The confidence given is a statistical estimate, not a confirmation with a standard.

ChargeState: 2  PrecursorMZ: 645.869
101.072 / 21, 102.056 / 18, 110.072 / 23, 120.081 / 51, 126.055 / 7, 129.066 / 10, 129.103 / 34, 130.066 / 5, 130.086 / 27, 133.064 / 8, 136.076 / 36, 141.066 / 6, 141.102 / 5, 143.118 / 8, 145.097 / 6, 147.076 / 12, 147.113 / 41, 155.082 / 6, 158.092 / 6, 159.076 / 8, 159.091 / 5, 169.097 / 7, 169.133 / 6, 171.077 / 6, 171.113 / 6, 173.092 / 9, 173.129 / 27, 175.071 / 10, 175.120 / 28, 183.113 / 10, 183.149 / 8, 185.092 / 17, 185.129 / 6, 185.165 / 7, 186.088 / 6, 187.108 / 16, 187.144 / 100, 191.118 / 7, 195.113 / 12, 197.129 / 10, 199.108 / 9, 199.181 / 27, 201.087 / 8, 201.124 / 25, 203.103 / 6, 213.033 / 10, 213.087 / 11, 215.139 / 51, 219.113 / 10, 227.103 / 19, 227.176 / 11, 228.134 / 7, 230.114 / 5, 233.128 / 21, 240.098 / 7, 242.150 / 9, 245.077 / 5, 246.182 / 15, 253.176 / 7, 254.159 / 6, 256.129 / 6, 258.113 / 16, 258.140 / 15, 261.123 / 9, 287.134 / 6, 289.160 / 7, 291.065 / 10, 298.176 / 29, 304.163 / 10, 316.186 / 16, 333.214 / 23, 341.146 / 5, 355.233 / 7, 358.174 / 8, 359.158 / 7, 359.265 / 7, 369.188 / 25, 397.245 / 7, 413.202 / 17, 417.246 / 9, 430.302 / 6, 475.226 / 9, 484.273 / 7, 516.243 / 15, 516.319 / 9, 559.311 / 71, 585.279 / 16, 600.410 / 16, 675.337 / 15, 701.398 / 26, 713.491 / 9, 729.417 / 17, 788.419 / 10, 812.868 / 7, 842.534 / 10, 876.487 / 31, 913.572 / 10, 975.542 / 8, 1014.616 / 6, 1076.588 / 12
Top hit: TLTVFGIPEK[Carboxymethyl]K (0.75); else something unlisted (0.25)
Observed mass: 1289.723 Da
Assignments: E immonium 102.056, F immonium 120.081, y1-H2O 129.103, y1-NH3 130.086, y1 147.113, a2 187.144, b2-H2O 197.129, b2 215.139, b3-H2O 298.176, b3 316.186, y2 333.214, b4-H2O 397.245, internal-PEK[Carboxymethyl] 413.202, y4 559.311, y6 729.417, y7 876.487, y8 975.542, y9 1076.588

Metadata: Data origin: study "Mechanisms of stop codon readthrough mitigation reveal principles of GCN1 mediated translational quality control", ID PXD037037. Organisms in this study: Caenorhabditis elegans and Homo sapiens. The sample was digested using trypsin. Fragmentation: HCD; instrument: Q Exactive HF.